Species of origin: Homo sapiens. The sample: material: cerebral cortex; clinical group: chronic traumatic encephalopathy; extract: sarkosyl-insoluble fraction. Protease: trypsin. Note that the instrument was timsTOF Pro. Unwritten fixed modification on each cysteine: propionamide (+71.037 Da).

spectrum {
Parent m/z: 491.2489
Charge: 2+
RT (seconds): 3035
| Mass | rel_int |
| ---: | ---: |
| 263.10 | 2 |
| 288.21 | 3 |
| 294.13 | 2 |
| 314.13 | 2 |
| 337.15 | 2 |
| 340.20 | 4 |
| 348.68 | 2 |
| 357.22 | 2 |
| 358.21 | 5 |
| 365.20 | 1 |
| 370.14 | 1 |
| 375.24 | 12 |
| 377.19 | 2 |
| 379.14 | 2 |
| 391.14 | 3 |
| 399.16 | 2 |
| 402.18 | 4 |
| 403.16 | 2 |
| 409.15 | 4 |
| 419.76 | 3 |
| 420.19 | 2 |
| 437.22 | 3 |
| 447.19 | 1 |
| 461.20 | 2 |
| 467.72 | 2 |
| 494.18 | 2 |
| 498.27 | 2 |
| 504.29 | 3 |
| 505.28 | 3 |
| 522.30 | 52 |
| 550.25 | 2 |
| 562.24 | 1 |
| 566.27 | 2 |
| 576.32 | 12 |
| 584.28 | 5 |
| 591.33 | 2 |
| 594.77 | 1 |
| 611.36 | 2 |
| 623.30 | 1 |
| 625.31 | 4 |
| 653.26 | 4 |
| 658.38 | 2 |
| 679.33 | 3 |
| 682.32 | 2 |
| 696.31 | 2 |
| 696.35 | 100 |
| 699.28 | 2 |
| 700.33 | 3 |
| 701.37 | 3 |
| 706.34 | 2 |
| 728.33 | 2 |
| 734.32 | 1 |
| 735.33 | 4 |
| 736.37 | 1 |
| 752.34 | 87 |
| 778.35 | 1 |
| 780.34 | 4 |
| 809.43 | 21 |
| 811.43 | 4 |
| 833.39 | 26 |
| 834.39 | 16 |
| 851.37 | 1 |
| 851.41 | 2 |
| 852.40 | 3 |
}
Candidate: GDICFSLR
Confidence: 99%
Other contenders: none in contention
Monoisotopic mass: 980.4750 Da | Mass error: +8.4 ppm | Cleavages seen: 5 of 7 | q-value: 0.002 | Neutral mass: 980.483 Da | Order taken from the database: G1-D2, L7-R8
Identified fragments:
* 288.21 = y2
* 348.68 = y5++
* 357.22 = y3-H2O
* 358.21 = y3-NH3
* 375.24 = y3
* 403.16 = internal DIC
* 409.15 = internal CFS
* 504.29 = y4-H2O
* 505.28 = y4-NH3
* 522.30 = y4
* 679.33 = y5-NH3
* 696.35 = y5
* 809.43 = y6